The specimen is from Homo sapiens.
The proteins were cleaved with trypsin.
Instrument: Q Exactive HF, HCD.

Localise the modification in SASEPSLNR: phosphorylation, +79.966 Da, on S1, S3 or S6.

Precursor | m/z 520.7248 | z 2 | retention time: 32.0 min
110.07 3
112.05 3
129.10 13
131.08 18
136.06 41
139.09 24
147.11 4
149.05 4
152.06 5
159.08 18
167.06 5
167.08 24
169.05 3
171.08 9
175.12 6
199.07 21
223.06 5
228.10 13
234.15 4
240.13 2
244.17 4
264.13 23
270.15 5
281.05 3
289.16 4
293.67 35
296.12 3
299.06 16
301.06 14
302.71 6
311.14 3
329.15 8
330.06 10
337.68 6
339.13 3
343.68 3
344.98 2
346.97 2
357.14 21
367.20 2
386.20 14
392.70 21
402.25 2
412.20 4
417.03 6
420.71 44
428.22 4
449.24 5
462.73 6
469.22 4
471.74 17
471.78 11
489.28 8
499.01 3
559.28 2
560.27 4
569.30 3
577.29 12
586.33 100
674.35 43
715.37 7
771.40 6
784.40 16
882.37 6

Result: site S3, SAS(ph)EPSLNR. The fragment evidence, b2 at 159.08 and y7 at 882.37, agrees with S3 but not with S1. Evidence: y5 2+ at 293.67, y4 at 489.28 and y5 at 586.33. Fits S3. Does not fit S6.

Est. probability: 0.99
Identified fragments:
  131.08 a2
  159.08 b2
  175.12 y1
  228.10 b3-H3PO4
  289.16 y2
  293.67 y5 2+
  357.14 b4-H3PO4
  392.70 y7-H3PO4 2+
  402.25 y3
  428.22 y8-H3PO4 2+
  471.74 precursor-H3PO4 2+
  489.28 y4
  569.30 y5-NH3
  586.33 y5
  715.37 y6
  784.40 y7-H3PO4
  882.37 y7